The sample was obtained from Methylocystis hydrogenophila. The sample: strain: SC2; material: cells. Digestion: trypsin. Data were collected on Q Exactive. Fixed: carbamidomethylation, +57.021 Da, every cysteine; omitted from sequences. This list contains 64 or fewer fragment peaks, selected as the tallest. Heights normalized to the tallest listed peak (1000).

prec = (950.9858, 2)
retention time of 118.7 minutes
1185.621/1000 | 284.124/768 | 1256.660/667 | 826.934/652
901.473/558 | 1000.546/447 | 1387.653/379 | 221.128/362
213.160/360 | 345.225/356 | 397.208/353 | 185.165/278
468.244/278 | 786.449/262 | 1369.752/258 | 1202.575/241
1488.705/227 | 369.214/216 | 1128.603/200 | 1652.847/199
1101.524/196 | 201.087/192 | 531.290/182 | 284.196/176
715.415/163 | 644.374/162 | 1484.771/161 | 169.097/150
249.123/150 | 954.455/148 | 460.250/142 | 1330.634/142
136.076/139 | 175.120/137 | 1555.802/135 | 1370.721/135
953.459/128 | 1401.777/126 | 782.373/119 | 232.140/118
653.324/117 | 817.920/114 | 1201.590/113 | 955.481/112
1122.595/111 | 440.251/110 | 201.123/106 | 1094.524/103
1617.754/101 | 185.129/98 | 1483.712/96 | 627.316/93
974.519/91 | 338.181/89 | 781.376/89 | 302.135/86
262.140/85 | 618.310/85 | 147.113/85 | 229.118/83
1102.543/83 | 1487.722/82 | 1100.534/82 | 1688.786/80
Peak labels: y1 +R 175.120, y2 +G 232.140, y3 +I 345.225, y4 +D 460.250, y5 +A 531.290, y6 +L 644.374, y7 +A 715.415, y8 +A 786.449, y9 +D 901.473, y10 +V 1000.546, y11 +Q 1128.603, y12 +G 1185.621, y13 +A 1256.660, y14 +L 1369.752, y15 +D 1484.771, y16 +A 1555.802, y17 +P 1652.847, y17++ 826.934, b2 +TF 249.123, y17-H2O++ 817.920, b6-H2O 627.316, a2 221.128, int(PA) 169.097, int(LA) 185.129, int(DL-CO) 201.123, int(DL) 229.118, int(PAD) 284.124, int(PADL) 397.208, int(PADLA) 468.244
Top hit: TFPADLAGQVDAALADIGR - probable, 90%
PTMs: none; Mass error: -6.3 ppm; Bonds covered: 17 of 18; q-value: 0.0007